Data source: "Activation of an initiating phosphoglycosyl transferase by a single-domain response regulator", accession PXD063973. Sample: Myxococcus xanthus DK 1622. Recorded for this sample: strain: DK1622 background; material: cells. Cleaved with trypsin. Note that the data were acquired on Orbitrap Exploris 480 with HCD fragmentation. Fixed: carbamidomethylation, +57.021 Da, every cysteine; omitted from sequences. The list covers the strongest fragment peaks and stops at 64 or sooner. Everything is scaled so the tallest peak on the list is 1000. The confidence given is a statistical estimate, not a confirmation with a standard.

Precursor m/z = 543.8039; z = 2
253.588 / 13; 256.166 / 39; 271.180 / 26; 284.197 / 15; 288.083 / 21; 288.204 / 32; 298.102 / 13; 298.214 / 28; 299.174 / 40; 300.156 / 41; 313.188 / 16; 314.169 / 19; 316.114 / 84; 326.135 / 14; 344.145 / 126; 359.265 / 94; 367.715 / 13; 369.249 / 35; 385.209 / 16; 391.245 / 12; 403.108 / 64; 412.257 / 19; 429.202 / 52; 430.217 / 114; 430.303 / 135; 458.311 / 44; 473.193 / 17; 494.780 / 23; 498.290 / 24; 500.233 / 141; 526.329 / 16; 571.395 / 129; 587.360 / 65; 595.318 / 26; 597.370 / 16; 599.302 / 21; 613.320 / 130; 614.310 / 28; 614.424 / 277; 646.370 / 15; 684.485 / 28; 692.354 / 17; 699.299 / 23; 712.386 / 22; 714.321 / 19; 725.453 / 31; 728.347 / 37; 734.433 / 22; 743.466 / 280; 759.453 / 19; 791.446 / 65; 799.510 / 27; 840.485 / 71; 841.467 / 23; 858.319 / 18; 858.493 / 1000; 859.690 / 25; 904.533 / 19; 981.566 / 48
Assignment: DLDEALALVK (99%)
PTMs: none; Molecular formula: C48H83N11O17; Calculated mass: 1085.5968 Da; Precursor mass error: -3.3 ppm; Intensity explained: 63%; From protein: Urocanate hydratase (hutU, Q1D4A7); Protein positions: 212-221; Observed mass: 1085.593 Da
Ions assigned: 858.493 y8, 743.466 y7, 614.424 y6, 430.303 y4, 344.145 b3, 359.265 y3, 316.114 int(DEA), 840.485 y8-H2O, 429.202 int(LDEA), 256.166 int(ALA), 728.347 b7, 369.249 int(ALAL), 725.453 y7-H2O, 298.214 int(LAL), 841.467 y8-NH3, 314.169 int(EAL), 473.193 b4, 385.209 int(EALA), 284.197 int(ALV), 326.135 b3-H2O, 298.102 int(DEA-H2O)
Further peaks fit a co-eluting peptide: DGDDILAVIR, charge 2, m/z 543.79; its peaks: 288.083 b3, 288.204 y2, 403.108 b4, 458.311 y4, 571.395 y5, 799.510 y7